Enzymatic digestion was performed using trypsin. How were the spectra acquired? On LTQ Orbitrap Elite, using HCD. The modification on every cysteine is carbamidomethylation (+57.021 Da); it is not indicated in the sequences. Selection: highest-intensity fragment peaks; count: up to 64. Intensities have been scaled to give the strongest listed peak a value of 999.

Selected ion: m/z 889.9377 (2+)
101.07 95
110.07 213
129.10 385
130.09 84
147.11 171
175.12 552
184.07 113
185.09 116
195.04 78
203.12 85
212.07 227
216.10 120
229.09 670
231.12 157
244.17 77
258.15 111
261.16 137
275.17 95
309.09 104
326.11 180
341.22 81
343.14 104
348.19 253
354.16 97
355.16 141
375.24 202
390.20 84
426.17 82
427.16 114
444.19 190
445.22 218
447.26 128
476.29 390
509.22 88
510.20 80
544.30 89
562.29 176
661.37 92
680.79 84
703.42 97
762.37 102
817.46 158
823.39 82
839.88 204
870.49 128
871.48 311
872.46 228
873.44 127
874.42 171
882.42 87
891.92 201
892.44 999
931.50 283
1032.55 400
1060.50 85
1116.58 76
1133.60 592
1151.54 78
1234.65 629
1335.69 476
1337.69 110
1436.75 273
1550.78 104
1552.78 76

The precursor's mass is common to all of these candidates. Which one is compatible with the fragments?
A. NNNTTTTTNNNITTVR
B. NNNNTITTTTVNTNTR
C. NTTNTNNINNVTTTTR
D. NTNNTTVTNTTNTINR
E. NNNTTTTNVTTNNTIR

A, NNNTTTTTNNNITTVR. Matched b and y fragment ions: 15 for A, 5 for B, 3 for C, 6 for D and 10 for E.

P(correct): 99%
Peak identities: y1 175.12, b2-NH3 212.07, internal-NT 216.10, b2 229.09, b3-NH3 326.11, b3 343.14, y3 375.24, b4-H2O 426.17, b4-NH3 427.16, b4 444.19, y4 476.29, y6 703.42, y7 817.46, y8 931.50, y9 1032.55, y10-NH3 1116.58, y10 1133.60, y11 1234.65, y12 1335.69, y13 1436.75, y14 1550.78